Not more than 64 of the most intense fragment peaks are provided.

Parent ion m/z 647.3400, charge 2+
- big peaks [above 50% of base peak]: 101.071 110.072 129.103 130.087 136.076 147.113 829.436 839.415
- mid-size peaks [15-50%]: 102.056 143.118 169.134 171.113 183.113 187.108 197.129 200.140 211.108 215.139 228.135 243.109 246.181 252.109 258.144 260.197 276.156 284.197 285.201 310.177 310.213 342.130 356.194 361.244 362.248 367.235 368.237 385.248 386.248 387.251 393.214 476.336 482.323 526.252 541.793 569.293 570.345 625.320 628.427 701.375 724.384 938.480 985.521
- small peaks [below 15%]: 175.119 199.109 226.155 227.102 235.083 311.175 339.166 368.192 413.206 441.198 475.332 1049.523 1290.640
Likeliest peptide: LNQVN(+0.98)VVSEYK (prob. 0.99)
Modified residues: deamidation on N5
Chemical formula: C57H92N14O20
Calculated monoisotopic mass: 1292.6612 Da
Precursor error: +3.3 ppm
Share of listed intensity explained: 41%
Backbone bonds with an ion: 8 of 10
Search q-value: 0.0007
Explained peaks: 101.071 is imm Q, 102.056 is imm E, 129.103 is y1-H2O, 130.087 is y1-NH3, 136.076 is imm Y, 147.113 is y1, 200.140 is a2, 211.108 is b2-NH3, 228.135 is b2, 310.177 is y2, 339.166 is b3-NH3, 356.194 is b3, 526.252 is y4, 625.320 is y5, 724.384 is y6, 839.415 is y7, 938.480 is y8, 1049.523 is y9-NH3

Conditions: The digest was prepared with trypsin. Fragmentation method: HCD.